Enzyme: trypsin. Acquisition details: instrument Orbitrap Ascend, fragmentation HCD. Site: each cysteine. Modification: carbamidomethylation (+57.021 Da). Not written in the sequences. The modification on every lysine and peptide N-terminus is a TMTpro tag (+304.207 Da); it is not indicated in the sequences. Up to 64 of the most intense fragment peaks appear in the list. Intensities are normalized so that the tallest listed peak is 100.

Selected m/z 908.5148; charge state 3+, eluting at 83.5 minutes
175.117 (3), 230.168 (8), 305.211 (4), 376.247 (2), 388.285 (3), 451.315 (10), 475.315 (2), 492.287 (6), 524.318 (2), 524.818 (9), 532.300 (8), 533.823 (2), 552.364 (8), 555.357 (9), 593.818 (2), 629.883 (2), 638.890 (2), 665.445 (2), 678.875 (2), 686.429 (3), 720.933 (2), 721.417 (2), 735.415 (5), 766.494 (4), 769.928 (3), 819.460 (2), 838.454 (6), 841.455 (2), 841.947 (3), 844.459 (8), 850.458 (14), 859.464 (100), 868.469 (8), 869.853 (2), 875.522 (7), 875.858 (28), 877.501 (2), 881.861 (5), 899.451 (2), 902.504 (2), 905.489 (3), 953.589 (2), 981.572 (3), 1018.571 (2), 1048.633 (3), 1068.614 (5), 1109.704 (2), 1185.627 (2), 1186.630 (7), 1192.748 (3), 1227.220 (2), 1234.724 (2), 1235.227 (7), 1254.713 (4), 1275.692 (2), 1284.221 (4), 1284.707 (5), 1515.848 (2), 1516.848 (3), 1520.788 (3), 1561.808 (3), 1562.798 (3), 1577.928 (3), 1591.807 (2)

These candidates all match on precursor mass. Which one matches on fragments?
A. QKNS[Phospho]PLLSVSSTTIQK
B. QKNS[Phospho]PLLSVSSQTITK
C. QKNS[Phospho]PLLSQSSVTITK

B
Matches (b and y ions) = 7 for A, 10 for B and 8 for C.

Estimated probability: 99%
Fragment matches: 875.858 p-H3PO4+++ | 451.315 y1 | 524.818 b4-H3PO4++ | 552.364 y2 | 735.415 b7++ | 1068.614 y7 | 305.211 whole tag | 766.494 y4 | 1254.713 y9 | 981.572 y6 | 1048.633 b4-H3PO4 | 769.928 b8-H2O++ | 686.429 b7-H3PO4++ | 1577.928 y12 | 902.504 p-H2O+++ | 819.460 b9-H2O++ | 665.445 y3 | 678.875 b6++ | 629.883 b6-H3PO4++